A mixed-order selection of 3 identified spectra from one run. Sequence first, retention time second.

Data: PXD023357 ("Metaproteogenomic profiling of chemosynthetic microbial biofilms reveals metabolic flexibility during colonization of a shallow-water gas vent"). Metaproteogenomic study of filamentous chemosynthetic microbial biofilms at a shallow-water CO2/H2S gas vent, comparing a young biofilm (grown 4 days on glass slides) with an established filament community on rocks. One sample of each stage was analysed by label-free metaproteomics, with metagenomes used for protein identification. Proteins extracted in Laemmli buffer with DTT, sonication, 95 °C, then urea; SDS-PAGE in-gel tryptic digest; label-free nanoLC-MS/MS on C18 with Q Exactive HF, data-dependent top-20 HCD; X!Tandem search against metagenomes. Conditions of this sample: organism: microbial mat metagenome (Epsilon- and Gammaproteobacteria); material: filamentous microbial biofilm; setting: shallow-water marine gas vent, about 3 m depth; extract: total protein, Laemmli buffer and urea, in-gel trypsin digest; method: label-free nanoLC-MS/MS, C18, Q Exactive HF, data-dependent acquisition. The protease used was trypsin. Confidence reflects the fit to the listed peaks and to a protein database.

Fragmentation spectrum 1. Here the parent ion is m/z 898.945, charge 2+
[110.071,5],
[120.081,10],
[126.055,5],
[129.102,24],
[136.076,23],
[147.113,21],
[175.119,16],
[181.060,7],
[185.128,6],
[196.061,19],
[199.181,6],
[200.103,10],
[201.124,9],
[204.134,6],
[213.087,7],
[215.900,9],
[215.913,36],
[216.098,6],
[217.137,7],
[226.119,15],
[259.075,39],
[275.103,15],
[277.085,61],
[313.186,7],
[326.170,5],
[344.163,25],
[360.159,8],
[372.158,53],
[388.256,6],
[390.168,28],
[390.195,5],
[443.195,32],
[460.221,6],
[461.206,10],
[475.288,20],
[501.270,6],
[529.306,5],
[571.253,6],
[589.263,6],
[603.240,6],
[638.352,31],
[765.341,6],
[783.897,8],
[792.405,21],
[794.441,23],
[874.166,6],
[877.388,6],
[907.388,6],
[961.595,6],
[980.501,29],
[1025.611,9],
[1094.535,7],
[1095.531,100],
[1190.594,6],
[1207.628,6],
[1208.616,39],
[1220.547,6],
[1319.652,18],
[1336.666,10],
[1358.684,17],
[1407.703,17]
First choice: EM(ox)IAQIN(deam)GEGVYSQLK
Match probability: 99%
Peak identities: 129.102 (y1-H2O); 136.076 (immonium Y); 147.113 (y1); 185.128 (internal IA); 200.103 (internal AQ); 213.087 (b2-CH4SO); 216.098 (internal SQ); 259.075 (b2-H2O); 277.085 (b2); 313.186 (internal IAQ); 326.170 (b3-CH4SO); 372.158 (b3-H2O); 388.256 (y3); 390.168 (b3); 443.195 (b4-H2O); 460.221 (internal M(ox)IAQ); 461.206 (b4); 475.288 (y4); 571.253 (b5-H2O); 589.263 (b5); 638.352 (y5); 794.441 (y7); 980.501 (y9); 1095.531 (y10); 1190.594 (y11-H2O); 1208.616 (y11); 1319.652 (y12-NH3); 1336.666 (y12); 1407.703 (y13)
Elution time: 105.4 minutes

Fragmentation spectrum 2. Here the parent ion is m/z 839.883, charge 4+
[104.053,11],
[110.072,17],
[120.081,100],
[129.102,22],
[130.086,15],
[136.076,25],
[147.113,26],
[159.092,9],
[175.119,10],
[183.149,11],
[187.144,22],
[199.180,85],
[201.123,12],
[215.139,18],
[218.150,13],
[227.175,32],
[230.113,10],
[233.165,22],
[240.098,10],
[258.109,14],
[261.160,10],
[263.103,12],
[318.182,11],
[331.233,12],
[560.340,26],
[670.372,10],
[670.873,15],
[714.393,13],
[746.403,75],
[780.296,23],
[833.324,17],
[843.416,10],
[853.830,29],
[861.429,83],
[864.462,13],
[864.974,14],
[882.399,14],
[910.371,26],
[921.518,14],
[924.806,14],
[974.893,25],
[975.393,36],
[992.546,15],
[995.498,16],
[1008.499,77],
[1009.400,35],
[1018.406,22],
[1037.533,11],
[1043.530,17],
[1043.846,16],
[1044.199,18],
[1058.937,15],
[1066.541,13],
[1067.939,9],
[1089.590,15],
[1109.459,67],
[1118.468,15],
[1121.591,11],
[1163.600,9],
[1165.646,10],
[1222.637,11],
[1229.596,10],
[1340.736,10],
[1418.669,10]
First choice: MGNEYTHPDDFDHFIESVTLFN(deam)GETQLAK
Match probability: 99%
Peak identities: 104.053 (immonium M); 110.072 (immonium H); 120.081 (immonium F); 129.102 (y1-H2O); 130.086 (y1-NH3); 136.076 (immonium Y); 147.113 (y1); 187.144 (internal TL-CO); 201.123 (y2-NH3); 215.139 (internal TL); 218.150 (y2); 230.113 (internal TQ); 233.165 (internal FI-CO); 261.160 (internal FI); 263.103 (internal DF); 331.233 (y3); 560.340 (y5); 746.403 (y7); 780.296 (b13++); 833.324 (b7); 843.416 (y8-H2O); 853.830 (b14++); 861.429 (y8); 910.371 (b15++); 974.893 (b16++); 975.393 (b16++ iso1); 1008.499 (y9); 1009.400 (b17-H2O++); 1018.406 (b17++); 1058.937 (b18-H2O++); 1067.939 (b18++); 1109.459 (b19-H2O++); 1118.468 (b19++); 1121.591 (y10); 1222.637 (y11)
Elution time: 148.8 minutes

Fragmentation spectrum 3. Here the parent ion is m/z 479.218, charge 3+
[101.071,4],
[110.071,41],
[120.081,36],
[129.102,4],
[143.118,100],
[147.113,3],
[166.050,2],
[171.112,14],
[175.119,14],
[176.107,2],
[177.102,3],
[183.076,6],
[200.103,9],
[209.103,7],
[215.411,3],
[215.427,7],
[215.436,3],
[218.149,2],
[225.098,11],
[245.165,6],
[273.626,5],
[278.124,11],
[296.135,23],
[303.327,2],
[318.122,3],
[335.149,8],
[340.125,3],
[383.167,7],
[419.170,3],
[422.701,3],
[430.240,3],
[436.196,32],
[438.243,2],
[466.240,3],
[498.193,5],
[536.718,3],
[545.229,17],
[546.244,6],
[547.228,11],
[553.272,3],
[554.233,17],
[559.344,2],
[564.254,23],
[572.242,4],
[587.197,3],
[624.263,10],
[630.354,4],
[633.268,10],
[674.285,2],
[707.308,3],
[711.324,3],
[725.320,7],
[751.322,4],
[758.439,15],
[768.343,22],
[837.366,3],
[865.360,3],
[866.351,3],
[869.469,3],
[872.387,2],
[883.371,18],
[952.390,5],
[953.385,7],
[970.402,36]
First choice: GISAHSN(deam)GFQTC(cam)R
Match probability: 99%
Peak identities: 101.071 (immonium Q); 110.071 (immonium H); 120.081 (immonium F); 143.118 (a2); 171.112 (b2); 175.119 (y1); 209.103 (internal AH); 225.098 (internal HS); 273.626 (y4-H2O++); 278.124 (internal SAH-H2O); 296.135 (internal SAH); 318.122 (y2-NH3); 335.149 (y2); 340.125 (internal HSN(deam)); 383.167 (internal SAHS); 419.170 (y3-NH3); 436.196 (y3); 438.243 (a5); 466.240 (b5); 545.229 (y9-H2O++); 546.244 (y4-H2O); 547.228 (y4-NH3); 553.272 (b6); 554.233 (y9++); 564.254 (y4); 624.263 (y11-H2O++); 633.268 (y11++); 707.308 (b8-H2O); 711.324 (y5); 725.320 (b8); 751.322 (y6-NH3); 768.343 (y6); 865.360 (y7-H2O); 866.351 (y7-NH3); 872.387 (b9); 883.371 (y7); 952.390 (y8-H2O); 953.385 (y8-NH3); 970.402 (y8)
Elution time: 44.8 minutes